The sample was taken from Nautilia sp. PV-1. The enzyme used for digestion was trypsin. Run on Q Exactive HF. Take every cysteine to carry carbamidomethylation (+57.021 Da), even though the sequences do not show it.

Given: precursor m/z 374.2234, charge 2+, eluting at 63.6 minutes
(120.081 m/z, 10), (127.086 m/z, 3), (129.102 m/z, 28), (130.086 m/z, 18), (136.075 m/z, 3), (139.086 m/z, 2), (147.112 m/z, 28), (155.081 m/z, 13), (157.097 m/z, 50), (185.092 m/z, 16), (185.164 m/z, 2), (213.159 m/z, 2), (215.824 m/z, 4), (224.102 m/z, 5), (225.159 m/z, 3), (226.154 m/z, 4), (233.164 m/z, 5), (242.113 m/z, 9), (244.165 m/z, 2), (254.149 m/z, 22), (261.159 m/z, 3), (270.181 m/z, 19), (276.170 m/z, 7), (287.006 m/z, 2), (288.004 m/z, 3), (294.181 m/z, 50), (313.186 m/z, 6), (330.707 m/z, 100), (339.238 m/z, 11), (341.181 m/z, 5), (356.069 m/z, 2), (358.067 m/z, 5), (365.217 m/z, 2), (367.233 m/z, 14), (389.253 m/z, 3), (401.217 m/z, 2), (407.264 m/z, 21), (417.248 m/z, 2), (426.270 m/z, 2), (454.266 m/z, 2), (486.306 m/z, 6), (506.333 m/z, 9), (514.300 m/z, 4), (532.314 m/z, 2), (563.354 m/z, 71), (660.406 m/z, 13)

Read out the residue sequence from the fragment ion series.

Precursor (2+) at m/z 374.2234: neutral mass 746.432 Da.

y-ion ladder, read starting at the C-terminus, from H2O plus a proton (19.018):
y1 147.112: +128.094 = K
y2 294.181: +147.069 = F
y3 407.264: +113.083 = L/I
y4 506.333: +99.069 = V
y5 563.354: +57.021 = G
y6 660.406: +97.052 = P
Intact peptide (MH+) less the final y ion: 87.03 = S

b series, read from the N-terminus, starting from a proton (1.007):
b2 185.092: +184.085 = a mass that would fit P + S
b3 242.113: +57.021 = G
b4 341.181: +99.068 = V
b5 454.266: +113.085 = L/I
Delta mass, final b ion to full peptide (MH+ minus water): 275.16 = a mass that would fit F + K

We match the spectrum to SPGVIFK, calculated mass 746.433 Da. The masses do not tell L from I, so that choice is not read from the ladders.

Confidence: firm, 99%
Fragment ions: F immonium = 120.08, internal-PG-CO = 127.09, y1-H2O = 129.10, y1-NH3 = 130.09, y1 = 147.11, internal-PG = 155.08, a2 = 157.10, b2 = 185.09, internal-VI-CO = 185.16, internal-VI = 213.16, b3-H2O = 224.10, internal-IF-CO = 233.16, b3 = 242.11, internal-PGV = 254.15, internal-IF = 261.16, internal-GVI = 270.18, y2-H2O = 276.17, y2 = 294.18, a4 = 313.19, y6++ = 330.71, b4 = 341.18, precursor-H2O++ = 365.22, internal-PGVI = 367.23, y3-H2O = 389.25, y3 = 407.26, internal-GVIF = 417.25, a5 = 426.27, b5 = 454.27, y4 = 506.33, internal-PGVIF = 514.30, y5 = 563.35, y6 = 660.41